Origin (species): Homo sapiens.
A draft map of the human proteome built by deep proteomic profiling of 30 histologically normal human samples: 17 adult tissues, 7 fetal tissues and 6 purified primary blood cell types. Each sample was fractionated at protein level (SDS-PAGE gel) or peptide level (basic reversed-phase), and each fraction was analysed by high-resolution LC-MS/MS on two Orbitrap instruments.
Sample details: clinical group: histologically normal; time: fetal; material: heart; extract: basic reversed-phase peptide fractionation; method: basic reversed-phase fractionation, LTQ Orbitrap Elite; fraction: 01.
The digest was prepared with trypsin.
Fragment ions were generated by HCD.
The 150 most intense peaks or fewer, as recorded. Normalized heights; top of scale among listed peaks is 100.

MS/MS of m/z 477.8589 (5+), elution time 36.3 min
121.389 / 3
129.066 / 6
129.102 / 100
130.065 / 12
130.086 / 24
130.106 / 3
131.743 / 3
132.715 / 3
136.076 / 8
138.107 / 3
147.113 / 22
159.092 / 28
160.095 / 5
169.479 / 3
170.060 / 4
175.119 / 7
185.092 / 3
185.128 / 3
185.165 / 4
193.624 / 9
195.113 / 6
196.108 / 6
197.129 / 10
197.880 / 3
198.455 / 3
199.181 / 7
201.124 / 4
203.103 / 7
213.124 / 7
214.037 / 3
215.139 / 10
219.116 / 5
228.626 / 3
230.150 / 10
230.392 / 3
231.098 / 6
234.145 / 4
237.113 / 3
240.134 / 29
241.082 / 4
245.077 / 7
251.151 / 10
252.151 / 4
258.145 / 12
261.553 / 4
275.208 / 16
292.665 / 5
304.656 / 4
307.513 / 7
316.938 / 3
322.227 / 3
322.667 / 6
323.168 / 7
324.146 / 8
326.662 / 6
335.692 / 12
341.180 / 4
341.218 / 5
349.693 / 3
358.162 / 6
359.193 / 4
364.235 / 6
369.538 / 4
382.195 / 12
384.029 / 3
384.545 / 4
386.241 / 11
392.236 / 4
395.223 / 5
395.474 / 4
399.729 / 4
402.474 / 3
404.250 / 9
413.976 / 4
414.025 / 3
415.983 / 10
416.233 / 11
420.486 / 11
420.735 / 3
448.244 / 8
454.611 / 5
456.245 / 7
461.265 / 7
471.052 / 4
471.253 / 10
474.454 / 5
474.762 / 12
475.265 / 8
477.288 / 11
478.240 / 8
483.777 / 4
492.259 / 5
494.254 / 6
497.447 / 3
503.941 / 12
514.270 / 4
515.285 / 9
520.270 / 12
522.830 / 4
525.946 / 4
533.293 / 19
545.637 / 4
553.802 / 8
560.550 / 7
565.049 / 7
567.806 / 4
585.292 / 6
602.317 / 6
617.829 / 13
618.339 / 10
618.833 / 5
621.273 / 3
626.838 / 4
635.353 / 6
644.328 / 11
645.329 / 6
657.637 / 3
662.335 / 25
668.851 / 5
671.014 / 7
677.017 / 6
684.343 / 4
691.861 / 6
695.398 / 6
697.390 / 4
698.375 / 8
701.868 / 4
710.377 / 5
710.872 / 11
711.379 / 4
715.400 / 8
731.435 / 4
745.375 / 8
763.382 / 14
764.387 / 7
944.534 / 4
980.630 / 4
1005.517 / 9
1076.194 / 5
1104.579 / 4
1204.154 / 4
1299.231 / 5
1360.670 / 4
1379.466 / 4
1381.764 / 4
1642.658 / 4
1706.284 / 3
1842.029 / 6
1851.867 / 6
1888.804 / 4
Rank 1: KTKDELLHWTKELTEEEKK
Est. probability: 0.99
Lower-ranked matches: nothing close
Modifications: none
Formula: C106H173N27O35
Calculated monoisotopic mass: 2384.2587 Da
Error: -0.3 ppm
Taxon: Homo sapiens
Identified fragments:
- y1-H2O, 129.102
- y1-NH3, 130.086
- y1-H2O M+1, 130.106
- y2^2+, 138.107
- y1, 147.113
- immonium W, 159.092
- immonium W M+1, 160.095
- y3-H2O^2+, 193.624
- internal-LT-H2O, 197.129
- internal-TE-CO, 203.103
- b2-NH3, 213.124
- internal-LT, 215.139
- b4-NH3^2+, 228.626
- b2, 230.150
- internal-TE, 231.098
- internal-DE, 245.077
- internal-LH, 251.151
- internal-LH M+1, 252.151
- y4-H2O^2+, 258.145
- y2, 275.208
- y5-H2O^2+, 322.667
- internal-HW, 324.146
- internal-TKE-H2O, 341.180
- b3-NH3, 341.218
- b6-NH3^2+, 349.693
- internal-DEL, 358.162
- internal-TKE, 359.193
- internal-LLH, 364.235
- y6^2+, 382.195
- b9^3+, 384.545
- y3-H2O, 386.241
- y3, 404.250
- b4-NH3, 456.245
- precursor-NH3^5+, 474.454
- b8-NH3^2+, 474.762
- b8-NH3^2+ M+1, 475.265
- y8-H2O^2+, 494.254
- b12^3+, 503.941
- y4-H2O, 515.285
- y4, 533.293
- b9-NH3^2+, 567.806
- b5-NH3, 585.292
- b5, 602.317
- y10^2+, 617.829
- b10^2+, 626.838
- y5-H2O, 644.328
- y5-H2O M+1, 645.329
- y5, 662.335
- b6-H2O, 697.390
- b6-NH3, 698.375
- y11-H2O^2+, 701.868
- y11^2+, 710.872
- y11^2+ M+1, 711.379
- b6, 715.400
- y6-H2O, 745.375
- y6, 763.382
- y6 M+1, 764.387
- y8, 1005.517